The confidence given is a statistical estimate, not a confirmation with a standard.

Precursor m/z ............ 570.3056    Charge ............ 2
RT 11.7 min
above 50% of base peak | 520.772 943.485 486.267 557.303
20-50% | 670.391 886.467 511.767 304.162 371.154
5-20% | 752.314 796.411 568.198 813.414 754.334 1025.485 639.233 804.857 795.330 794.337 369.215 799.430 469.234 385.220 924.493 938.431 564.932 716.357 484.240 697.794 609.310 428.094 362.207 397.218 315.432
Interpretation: VPGSELAPVDR
Confidence in the match: confident
Molecular formula: C49H82N14O17 | Calculated monoisotopic mass: 1138.5982 Da | Backbone bonds with an ion: 7 of 10 | Precursor neutral mass: 1138.597 Da
Labelled peaks:
int. PGSE	371.154
int. PGSEL	484.240
y4	486.267
y10-H2O^2	511.767
y10^2	520.772
y5	557.303
y6	670.391
y7	799.430
y8	886.467
y9	943.485

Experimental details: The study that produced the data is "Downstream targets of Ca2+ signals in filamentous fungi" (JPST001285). The sample: organism: Aspergillus nidulans. Proteins were cut into peptides with trypsin. Instrument: Q Exactive (fragmentation by HCD).